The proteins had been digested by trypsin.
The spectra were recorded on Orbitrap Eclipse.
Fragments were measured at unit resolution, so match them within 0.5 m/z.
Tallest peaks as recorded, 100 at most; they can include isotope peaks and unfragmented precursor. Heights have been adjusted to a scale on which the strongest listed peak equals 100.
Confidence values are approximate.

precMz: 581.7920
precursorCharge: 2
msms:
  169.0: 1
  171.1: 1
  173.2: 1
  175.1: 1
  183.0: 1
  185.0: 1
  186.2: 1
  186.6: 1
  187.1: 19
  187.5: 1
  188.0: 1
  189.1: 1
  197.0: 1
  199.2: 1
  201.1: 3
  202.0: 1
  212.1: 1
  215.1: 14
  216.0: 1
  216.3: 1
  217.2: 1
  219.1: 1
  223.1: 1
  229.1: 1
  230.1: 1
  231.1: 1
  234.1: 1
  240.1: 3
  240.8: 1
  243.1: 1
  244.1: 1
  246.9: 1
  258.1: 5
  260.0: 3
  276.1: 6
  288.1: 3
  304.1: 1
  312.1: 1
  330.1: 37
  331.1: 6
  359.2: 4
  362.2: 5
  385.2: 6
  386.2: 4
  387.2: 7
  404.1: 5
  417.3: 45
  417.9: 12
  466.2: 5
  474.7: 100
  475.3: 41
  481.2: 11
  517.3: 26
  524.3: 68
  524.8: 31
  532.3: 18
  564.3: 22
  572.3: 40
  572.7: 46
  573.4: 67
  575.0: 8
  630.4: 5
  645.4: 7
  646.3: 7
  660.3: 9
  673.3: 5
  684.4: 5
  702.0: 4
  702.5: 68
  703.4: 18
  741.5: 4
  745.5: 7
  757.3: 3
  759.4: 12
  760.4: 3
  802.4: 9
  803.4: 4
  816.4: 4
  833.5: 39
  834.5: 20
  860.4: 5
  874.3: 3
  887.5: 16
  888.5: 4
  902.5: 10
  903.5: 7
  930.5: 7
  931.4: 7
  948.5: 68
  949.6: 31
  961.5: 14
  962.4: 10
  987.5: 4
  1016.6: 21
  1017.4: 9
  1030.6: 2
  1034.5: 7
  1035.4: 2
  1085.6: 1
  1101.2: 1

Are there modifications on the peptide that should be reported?
No, nothing to report.

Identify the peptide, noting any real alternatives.
- DVDMGKLQEK 0.99

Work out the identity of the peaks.
- y8^2, 474.7
- y6, 702.5
- y8, 948.5
- y9^2, 524.3
- prec-18^2, 572.7
- y7^2, 417.3
- y7, 833.5
- b3, 330.1
- y8 M+1, 949.6
- y4, 517.3
- b9, 1016.6
- y7 M+1, 834.5
- a2, 187.1
- y6 M+1, 703.4
- b8, 887.5
- b2, 215.1
- b7, 759.4
- b9 M+1, 1017.4
- y5, 645.4
- y8-17, 931.4
- y8-18, 930.5
- y3-17, 387.2
- y2, 276.1
- y6-18, 684.4
- y2-18, 258.1
- y3, 404.1
- b8 M+1, 888.5
- y7-17, 816.4
- b7-18, 741.5
- b7 M+1, 760.4

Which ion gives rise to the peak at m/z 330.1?
Identity of m/z 330.1: b3 - the first 3 residues (DVD), charge 1+.